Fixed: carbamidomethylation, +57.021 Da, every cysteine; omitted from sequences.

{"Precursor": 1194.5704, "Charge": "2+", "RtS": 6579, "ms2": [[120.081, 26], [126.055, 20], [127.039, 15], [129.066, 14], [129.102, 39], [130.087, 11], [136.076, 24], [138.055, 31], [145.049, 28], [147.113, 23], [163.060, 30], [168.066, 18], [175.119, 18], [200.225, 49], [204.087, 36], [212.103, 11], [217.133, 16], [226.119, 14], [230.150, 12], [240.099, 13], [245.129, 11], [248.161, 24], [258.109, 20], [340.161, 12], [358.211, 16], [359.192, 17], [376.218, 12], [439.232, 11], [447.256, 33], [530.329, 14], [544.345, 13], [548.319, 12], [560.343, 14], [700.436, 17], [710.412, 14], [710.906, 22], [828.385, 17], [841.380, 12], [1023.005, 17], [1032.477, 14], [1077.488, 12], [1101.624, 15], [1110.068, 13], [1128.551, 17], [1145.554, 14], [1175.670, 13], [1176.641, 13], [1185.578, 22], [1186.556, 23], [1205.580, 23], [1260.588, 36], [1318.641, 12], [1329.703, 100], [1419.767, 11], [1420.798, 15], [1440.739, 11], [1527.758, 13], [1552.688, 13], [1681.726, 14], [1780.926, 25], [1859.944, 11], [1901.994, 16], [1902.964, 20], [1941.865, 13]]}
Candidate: EVDVNRDGFIDYEEFLAQTK (0.99)
Modifications: none
Calculated monoisotopic mass: 2387.1281 Da
Error: -0.8 ppm
Bond coverage: 12 of 19
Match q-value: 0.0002
Source protein: Histone acetyltransferase (GEV33_013481, A0A8J6H8F5)
Measured neutral mass: 2387.126 Da
Annotated peaks: {"y1": 147.113, "y2": 248.161, "y3": 376.218, "y4": 447.256, "y5": 560.343, "y9": 1128.551, "y17++": 1023.005, "b7": 828.385, "b9": 1032.477, "b10": 1145.554, "b11": 1260.588, "b13": 1552.688, "b14": 1681.726, "b14++": 841.380, "b16": 1941.865, "y1-H2O": 129.102, "y1-NH3": 130.087, "y2-H2O": 230.150, "y3-H2O": 358.211, "y3-NH3": 359.192, "p-H2O++": 1185.578, "imm. F": 120.081, "imm. Y": 136.076}

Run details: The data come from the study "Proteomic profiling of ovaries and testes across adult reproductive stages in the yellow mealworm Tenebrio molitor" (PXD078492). This one is from Tenebrio molitor. Protease: trypsin. Note that the data were acquired on Q Exactive HF with HCD fragmentation.